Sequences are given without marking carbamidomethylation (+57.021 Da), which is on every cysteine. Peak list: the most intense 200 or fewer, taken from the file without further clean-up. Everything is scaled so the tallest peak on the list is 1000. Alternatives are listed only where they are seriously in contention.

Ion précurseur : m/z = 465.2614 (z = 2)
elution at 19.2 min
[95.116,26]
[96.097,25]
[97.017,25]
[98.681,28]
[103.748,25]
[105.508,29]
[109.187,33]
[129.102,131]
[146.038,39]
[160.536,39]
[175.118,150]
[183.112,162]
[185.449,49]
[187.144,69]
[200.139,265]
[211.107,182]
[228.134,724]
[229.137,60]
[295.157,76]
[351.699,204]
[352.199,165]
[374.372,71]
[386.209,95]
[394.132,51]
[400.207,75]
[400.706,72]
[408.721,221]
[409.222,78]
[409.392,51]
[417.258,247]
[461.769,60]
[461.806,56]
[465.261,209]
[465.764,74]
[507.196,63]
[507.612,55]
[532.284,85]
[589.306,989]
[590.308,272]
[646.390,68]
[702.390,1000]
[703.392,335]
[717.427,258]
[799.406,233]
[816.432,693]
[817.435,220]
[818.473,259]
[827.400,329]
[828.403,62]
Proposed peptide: INLGDNKR 99%
Mass error: -0.8 ppm | Share of listed intensity explained: 75% | Bond coverage: 6 of 7 | Taxon: Flavobacterium johnsoniae | Precursor neutral mass: 928.508 Da
Assignments:
175.118,y1
200.139,a2
211.107,b2-NH3
228.134,b2
229.137,b2 isotope
295.157,y5^2
351.699,y6^2
352.199,y6^2 isotope
400.207,y7-NH3^2
400.706,y7-NH3^2 isotope
408.721,y7^2
409.222,y7^2 isotope
417.258,y3
465.261,parent^2
465.764,parent^2 isotope
532.284,y4
589.306,y5
590.308,y5 isotope
702.390,y6
703.392,y6 isotope
799.406,y7-NH3
816.432,y7
817.435,y7 isotope

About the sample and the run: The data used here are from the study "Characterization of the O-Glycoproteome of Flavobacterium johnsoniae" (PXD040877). Sample source (organism): Flavobacterium johnsoniae UW101. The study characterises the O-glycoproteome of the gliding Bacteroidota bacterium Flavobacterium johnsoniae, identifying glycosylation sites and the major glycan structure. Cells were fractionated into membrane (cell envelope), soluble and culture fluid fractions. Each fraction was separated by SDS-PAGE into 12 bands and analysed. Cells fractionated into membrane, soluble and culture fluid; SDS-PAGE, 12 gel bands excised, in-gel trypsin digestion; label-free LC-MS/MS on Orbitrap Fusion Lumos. Experimental condition: strain: UW101; extract: SDS-PAGE gel bands, trypsin digest. The digesting enzyme was trypsin. Measured on Orbitrap Fusion Lumos.